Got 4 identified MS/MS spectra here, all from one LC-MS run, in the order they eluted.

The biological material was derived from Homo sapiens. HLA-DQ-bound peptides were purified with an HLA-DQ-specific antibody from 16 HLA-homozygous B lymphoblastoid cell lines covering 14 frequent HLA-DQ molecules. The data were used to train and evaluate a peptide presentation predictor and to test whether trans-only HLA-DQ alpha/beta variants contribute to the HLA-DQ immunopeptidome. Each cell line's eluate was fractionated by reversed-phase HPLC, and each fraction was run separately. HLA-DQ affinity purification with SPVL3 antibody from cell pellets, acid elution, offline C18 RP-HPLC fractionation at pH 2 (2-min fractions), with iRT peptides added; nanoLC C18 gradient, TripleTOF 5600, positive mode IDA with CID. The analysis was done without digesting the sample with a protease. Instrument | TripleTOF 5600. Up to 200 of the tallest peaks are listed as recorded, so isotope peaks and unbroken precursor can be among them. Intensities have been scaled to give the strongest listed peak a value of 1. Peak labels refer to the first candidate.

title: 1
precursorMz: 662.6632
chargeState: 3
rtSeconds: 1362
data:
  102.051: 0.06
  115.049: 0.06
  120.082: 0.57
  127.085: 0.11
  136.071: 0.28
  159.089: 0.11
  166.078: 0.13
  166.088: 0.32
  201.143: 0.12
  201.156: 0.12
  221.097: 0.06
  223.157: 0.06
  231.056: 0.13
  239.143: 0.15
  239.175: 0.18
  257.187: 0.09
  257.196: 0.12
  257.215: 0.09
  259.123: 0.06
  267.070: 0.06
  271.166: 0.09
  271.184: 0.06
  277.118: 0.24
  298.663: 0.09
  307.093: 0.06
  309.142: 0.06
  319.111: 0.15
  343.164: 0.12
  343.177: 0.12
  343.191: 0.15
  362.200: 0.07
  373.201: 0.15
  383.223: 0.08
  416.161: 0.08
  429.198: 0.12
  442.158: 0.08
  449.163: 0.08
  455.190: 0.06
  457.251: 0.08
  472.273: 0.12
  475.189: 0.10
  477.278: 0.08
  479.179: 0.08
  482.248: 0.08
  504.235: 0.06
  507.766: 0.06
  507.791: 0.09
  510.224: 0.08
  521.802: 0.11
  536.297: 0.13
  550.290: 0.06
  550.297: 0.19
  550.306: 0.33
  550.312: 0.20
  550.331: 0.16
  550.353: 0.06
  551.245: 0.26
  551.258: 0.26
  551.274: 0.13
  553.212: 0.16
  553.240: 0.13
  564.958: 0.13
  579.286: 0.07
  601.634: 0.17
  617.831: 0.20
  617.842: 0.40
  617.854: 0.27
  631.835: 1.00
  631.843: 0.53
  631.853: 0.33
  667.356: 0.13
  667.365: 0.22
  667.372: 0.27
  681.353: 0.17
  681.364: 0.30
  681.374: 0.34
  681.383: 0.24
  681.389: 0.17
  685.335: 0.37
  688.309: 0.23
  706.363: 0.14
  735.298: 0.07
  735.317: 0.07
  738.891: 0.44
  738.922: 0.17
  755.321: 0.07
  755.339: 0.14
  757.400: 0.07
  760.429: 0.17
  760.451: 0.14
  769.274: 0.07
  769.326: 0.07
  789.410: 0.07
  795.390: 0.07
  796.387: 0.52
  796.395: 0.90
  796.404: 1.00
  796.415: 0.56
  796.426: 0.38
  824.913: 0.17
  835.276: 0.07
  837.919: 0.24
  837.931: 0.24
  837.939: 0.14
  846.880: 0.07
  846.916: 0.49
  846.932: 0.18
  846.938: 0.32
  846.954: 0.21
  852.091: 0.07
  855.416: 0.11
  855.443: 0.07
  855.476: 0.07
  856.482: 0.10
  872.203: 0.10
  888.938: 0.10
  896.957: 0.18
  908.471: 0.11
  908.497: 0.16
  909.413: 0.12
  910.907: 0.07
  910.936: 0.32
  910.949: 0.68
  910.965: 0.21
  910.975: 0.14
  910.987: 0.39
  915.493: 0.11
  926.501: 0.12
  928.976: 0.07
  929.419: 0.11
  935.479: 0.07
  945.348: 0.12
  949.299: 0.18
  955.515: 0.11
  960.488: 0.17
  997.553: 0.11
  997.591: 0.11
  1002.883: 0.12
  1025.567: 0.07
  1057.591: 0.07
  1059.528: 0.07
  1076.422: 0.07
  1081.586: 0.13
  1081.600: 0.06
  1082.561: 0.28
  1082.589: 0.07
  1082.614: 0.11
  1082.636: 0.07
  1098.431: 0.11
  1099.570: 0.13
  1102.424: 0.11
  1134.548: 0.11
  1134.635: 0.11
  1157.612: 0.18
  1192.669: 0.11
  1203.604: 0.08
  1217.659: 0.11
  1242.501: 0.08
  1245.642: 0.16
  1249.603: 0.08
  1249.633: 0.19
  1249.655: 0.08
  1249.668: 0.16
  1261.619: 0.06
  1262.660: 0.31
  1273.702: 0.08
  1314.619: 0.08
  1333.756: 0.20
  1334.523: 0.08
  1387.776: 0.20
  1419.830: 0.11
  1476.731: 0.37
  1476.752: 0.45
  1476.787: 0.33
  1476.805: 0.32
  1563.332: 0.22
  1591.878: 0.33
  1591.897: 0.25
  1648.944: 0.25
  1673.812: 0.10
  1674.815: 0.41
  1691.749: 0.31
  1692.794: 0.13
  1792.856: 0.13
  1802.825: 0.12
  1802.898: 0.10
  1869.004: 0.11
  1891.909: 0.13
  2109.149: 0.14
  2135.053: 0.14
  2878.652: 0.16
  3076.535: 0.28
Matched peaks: 166.088 y(1) +F, 510.224 y(4) +DTQ, 343.177 b(3) +RGE, 298.663 b(5)++ +PR, 856.482 b(7) +FI, 472.273 b(8)++ +S, 521.802 b(9)++ +V, 1099.570 b(10) +G, 550.306 b(10)++, 1262.660 b(11) +Y, 631.835 b(11)++, 681.374 b(12)++ +V, 1476.752 b(13) +D, 738.891 b(13)++, 796.395 b(14)++ +D, 1692.794 b(15) +T, 846.916 b(15)++, 910.949 b(16)++ +Q, 277.118 y(2)-NH3, 579.286 b(5)-NH3, 926.501 b(8)-NH3, 1025.567 b(9)-NH3, 1081.586 b(10)-H2O, 1082.561 b(10)-NH3, 1245.642 b(11)-NH3, 1674.815 b(15)-H2O, 837.919 b(15)-H2O++, 1802.825 b(16)-H2O, 120.082 immonium F, 1082.589 b(10)-H2O 13C
Plausible peptides: {"RGEPRFISVGYVDDTQF": "firm"}

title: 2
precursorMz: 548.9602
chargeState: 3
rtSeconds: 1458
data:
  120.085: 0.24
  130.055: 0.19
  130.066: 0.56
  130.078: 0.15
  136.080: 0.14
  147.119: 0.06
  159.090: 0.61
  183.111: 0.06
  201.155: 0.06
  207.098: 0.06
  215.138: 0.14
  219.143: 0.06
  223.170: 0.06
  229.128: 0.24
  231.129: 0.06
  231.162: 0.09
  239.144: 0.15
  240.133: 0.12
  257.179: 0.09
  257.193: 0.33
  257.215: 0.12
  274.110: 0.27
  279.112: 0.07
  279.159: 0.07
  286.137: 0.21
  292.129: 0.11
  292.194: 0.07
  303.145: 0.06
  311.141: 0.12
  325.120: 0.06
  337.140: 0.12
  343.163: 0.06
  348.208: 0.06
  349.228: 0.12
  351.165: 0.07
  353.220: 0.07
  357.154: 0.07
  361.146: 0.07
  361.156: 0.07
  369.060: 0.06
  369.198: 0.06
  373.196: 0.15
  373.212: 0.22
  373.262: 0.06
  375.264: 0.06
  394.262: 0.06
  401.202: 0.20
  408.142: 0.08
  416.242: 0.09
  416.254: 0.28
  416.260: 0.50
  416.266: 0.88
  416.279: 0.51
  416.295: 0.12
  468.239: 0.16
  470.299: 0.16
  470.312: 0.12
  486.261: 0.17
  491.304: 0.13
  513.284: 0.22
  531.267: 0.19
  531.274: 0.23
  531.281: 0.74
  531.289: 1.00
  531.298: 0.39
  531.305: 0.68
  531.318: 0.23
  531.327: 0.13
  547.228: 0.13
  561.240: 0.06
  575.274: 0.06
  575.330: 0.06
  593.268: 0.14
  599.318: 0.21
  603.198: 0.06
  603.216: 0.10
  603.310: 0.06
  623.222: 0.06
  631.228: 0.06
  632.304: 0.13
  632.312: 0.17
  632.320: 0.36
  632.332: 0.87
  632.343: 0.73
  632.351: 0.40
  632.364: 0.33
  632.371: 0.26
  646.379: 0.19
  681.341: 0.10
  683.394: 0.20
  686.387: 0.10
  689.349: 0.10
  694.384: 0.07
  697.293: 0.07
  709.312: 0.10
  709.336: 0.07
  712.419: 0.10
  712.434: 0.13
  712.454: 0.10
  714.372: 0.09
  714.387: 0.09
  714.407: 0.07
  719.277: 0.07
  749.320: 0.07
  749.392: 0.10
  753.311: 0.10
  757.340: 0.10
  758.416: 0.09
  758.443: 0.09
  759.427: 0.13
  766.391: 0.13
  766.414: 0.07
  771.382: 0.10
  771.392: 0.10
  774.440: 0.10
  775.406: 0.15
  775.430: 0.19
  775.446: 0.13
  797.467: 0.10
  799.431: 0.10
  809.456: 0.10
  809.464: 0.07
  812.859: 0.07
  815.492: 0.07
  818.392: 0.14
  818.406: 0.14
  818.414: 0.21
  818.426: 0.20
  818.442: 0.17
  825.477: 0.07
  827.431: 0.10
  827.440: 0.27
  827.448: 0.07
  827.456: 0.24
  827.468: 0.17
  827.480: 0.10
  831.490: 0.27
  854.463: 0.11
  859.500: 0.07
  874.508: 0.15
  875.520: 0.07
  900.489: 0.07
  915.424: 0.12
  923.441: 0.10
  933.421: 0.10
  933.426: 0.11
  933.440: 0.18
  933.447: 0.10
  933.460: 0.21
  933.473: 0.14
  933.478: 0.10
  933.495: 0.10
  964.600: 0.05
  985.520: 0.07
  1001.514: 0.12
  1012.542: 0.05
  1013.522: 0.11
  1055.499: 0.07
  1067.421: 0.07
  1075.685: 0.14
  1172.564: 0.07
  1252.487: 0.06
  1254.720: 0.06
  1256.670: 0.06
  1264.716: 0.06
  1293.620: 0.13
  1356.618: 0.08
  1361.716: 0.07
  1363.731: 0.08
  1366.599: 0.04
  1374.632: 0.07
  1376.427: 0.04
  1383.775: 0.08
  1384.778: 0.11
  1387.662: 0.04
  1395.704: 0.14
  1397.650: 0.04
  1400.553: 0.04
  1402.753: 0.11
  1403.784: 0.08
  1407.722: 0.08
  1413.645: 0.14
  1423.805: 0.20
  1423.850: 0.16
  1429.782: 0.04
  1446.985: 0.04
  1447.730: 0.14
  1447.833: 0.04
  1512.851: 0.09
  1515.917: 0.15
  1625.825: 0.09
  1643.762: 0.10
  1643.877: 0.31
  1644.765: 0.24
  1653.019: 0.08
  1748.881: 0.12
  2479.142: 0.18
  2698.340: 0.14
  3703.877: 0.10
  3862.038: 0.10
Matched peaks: 416.260 y(4), 531.289 y(5) +D, 632.332 y(6) +T, 818.414 y(7) +W, 933.440 y(8) +D, 1402.753 y(12), 766.391 y(13)++ +E, 486.261 b(4), 599.318 b(5) +L, 712.434 b(6) +I, 827.456 b(7) +D, 1013.522 b(8) +W, 229.128 y(2)-NH3, 513.284 y(5)-H2O, 401.202 y(7)-NH3++, 915.424 y(8)-H2O, 1256.670 y(11)-H2O, 353.220 b(3)-H2O, 468.239 b(4)-H2O, 348.208 b(6)-NH3++, 809.456 b(7)-H2O, 215.138 a(2), 286.137 DGI internal, 470.299 KDLI internal, 159.090 immonium W
Plausible peptides: {"LEKDLIDWTDGIAR": "firm"}

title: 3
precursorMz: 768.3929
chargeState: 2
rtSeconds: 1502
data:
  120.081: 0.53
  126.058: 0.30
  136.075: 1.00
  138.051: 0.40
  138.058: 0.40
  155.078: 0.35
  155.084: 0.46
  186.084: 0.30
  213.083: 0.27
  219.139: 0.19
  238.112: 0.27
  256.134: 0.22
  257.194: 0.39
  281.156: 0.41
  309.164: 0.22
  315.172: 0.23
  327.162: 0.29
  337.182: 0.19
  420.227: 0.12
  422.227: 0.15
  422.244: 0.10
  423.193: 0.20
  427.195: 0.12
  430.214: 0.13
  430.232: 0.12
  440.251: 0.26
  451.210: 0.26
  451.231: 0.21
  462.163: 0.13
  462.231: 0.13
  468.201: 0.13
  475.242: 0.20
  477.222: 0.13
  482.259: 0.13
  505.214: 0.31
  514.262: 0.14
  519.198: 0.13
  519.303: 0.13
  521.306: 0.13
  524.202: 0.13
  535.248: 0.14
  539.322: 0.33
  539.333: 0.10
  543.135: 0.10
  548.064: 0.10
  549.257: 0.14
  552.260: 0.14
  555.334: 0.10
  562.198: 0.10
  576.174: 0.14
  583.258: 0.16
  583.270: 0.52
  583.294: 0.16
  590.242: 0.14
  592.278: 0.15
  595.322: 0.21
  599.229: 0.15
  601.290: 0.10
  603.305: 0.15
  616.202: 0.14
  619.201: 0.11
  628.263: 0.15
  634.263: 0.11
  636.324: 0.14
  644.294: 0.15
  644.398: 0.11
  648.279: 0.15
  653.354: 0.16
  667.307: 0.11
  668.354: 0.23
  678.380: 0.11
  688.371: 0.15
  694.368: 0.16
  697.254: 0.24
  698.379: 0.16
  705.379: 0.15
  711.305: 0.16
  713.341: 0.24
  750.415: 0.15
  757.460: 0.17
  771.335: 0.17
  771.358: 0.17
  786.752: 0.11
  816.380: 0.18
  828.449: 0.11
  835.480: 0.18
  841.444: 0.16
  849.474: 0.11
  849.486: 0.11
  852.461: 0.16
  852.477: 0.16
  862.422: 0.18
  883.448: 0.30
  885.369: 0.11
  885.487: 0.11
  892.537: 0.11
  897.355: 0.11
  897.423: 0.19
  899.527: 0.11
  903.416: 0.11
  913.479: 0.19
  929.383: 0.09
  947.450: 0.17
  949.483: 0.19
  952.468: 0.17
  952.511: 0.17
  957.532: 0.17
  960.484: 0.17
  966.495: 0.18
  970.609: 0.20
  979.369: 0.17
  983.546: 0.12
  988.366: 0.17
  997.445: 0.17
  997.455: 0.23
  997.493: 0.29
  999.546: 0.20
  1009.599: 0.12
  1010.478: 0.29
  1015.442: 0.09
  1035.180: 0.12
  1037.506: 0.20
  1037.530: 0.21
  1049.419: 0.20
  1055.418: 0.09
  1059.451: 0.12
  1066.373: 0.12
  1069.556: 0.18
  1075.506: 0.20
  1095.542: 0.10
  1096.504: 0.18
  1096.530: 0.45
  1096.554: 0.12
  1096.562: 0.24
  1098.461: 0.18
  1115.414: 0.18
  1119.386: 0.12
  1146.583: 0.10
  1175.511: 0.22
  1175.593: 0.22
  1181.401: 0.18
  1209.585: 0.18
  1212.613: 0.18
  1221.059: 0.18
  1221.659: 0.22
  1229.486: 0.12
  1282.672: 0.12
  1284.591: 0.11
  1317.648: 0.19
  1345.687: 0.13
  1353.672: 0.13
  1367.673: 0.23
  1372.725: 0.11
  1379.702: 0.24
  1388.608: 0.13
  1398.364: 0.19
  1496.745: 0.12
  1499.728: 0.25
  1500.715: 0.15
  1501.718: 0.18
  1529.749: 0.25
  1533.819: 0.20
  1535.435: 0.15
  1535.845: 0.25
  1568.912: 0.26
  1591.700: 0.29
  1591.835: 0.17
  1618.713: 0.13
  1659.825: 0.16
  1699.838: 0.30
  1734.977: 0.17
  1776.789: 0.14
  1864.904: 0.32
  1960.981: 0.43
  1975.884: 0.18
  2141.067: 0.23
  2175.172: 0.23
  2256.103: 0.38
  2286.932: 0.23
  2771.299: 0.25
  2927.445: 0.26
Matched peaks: 583.270 y(5), 997.455 y(8) +EVW, 1096.530 y(9) +V, 1209.585 y(10) +I, 1367.673 y(12) +GT, 327.162 b(4), 440.251 b(5) +I, 539.322 b(6) +V, 668.354 b(7) +E, 309.164 b(4)-H2O, 422.244 b(5)-H2O, 521.306 b(6)-H2O, 136.075 immonium Y
Plausible peptides: {"APGTIVEVWKDSAY": "good"}

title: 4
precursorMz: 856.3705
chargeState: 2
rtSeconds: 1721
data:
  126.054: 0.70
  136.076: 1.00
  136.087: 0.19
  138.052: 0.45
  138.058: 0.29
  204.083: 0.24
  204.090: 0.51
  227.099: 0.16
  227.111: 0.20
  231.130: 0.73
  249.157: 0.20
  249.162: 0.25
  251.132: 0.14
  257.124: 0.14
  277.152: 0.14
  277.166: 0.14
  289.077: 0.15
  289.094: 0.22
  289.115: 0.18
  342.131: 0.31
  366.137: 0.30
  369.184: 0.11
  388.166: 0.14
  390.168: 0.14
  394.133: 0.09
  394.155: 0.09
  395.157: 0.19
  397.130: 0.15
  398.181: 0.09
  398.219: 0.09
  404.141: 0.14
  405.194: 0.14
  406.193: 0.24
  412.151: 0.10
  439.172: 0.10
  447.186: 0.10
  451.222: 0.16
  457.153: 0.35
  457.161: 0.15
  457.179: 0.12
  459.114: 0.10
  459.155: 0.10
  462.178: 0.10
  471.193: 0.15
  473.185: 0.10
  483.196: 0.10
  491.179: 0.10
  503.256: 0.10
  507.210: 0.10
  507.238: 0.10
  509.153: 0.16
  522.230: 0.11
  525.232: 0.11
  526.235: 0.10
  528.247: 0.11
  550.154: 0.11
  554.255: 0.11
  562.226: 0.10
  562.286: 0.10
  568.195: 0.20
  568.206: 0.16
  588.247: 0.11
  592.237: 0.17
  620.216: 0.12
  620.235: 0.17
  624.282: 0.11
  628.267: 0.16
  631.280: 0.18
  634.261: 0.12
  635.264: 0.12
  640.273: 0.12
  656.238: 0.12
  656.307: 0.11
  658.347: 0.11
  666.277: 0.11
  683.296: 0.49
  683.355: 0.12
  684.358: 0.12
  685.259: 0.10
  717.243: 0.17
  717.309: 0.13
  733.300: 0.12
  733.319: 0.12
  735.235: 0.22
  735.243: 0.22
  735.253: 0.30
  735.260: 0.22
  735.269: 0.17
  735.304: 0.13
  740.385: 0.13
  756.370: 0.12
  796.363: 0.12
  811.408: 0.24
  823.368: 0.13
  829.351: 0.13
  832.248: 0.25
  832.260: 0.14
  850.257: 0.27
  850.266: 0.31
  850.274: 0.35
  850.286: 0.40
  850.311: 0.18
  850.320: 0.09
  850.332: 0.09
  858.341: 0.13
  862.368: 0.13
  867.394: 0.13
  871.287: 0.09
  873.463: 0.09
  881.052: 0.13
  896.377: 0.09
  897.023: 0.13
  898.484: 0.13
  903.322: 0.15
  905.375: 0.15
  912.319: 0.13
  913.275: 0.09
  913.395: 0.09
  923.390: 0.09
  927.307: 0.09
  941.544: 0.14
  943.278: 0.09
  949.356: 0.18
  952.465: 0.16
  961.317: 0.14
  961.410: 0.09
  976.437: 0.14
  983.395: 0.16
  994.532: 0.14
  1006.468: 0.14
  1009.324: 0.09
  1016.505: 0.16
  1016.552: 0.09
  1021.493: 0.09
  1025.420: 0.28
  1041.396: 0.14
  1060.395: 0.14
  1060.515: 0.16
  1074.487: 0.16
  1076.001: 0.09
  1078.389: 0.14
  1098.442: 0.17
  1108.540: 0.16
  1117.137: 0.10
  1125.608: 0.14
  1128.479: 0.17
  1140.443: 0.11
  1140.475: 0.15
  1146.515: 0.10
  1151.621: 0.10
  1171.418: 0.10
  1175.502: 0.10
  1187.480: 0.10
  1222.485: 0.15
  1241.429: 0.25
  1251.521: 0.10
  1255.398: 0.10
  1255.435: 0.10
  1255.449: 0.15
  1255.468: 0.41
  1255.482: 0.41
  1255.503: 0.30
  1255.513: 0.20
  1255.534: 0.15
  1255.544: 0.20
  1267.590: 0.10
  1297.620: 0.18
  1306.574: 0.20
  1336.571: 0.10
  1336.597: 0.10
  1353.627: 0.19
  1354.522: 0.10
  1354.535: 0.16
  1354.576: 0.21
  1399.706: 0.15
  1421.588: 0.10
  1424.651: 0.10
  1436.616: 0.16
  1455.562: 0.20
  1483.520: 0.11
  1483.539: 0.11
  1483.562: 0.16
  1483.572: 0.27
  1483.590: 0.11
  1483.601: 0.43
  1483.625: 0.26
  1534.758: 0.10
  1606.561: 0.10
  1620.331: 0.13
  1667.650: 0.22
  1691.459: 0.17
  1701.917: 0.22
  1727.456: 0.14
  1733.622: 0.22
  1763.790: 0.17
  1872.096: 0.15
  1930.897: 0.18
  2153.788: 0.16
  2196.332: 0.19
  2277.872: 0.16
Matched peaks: 1306.574 y(11), 277.152 b(2) +YI, 406.193 b(3) +E, 503.256 b(4) +P, 862.368 b(7) +EDD, 1025.420 b(8) +Y, 1140.475 b(9) +D, 1255.468 b(10) +D, 1354.535 b(11) +V, 1483.572 b(12) +E, 1336.571 b(11)-H2O, 249.162 a(2), 136.076 immonium Y
Plausible peptides: {"YIEPEDDYDDVEIP": "good"}